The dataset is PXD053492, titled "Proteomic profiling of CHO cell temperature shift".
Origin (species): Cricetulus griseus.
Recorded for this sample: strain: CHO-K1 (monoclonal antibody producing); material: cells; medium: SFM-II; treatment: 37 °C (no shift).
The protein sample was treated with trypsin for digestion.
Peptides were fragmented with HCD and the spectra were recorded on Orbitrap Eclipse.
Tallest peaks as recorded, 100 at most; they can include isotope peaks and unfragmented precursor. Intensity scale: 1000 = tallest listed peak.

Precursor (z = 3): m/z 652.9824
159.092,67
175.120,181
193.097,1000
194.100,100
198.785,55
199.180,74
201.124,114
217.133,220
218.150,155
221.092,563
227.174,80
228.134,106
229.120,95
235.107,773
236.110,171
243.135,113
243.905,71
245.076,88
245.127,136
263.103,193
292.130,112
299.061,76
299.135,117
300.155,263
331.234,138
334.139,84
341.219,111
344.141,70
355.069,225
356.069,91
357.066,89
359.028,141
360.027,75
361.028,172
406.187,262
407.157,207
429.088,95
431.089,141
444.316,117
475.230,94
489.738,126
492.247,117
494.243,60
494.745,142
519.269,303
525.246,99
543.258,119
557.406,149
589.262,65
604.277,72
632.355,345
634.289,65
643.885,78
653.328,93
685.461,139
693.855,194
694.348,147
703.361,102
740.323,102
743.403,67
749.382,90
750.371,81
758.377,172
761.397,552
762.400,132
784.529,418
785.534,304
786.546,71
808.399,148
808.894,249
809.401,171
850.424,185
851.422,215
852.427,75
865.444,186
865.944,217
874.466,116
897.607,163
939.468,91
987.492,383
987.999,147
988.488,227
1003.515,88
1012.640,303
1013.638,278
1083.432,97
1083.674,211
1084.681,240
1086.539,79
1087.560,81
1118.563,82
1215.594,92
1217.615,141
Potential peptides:
1. YYGGAEVVDEIELLCQR 99%
Calculated monoisotopic mass: 1955.9299 Da
Matched intensity: 16%
Bond coverage: 9 of 16
Neutral mass: 1955.925 Da
Order not shown by the fragments: Y1-V7, C15-Q16
Interpreted peaks: 761.397 [y6], 632.355 [y5], 519.269 [y4], 406.187 [y3], 175.120 [y1], 1217.615 [y10], 762.400 [y6 13C], 299.135 [a2], 874.466 [y7], 740.323 [b7], 1003.515 [y8], 1118.563 [y9], 750.371 [y13-NH3^2]